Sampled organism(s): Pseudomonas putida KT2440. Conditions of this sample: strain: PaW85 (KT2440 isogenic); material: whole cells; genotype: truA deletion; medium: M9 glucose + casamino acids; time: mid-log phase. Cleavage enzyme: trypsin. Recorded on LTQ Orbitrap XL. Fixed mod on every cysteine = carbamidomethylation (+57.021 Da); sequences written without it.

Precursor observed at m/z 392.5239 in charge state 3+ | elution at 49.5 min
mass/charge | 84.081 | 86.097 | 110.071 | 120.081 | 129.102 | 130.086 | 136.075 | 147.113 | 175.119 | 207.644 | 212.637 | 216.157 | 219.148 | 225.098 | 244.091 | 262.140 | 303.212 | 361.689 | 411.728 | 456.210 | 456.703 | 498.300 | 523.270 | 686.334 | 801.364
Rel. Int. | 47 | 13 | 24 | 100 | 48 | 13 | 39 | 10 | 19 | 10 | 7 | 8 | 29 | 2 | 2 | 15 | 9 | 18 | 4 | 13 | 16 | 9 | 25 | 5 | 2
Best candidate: FVQDYPNHR, 98%
PTMs: none; Cleavages seen: 4 of 8; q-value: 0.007; Protein match: Succinyl-diaminopimelate desuccinylase (dapE, Q88MP5); Position in protein: 122-130; Neutral mass: 1174.550 Da; Residues whose order the peaks leave open: F1-Q3, P6-H8
Assignments:
175.119,y1+
523.270,y4+
262.140,y4++
686.334,y5+
801.364,y6+
456.210,y7-H2O++
456.703,y7-NH3++
219.148,a2+
244.091,QD internal
110.071,imm(H)
120.081,imm(F)
136.075,imm(Y)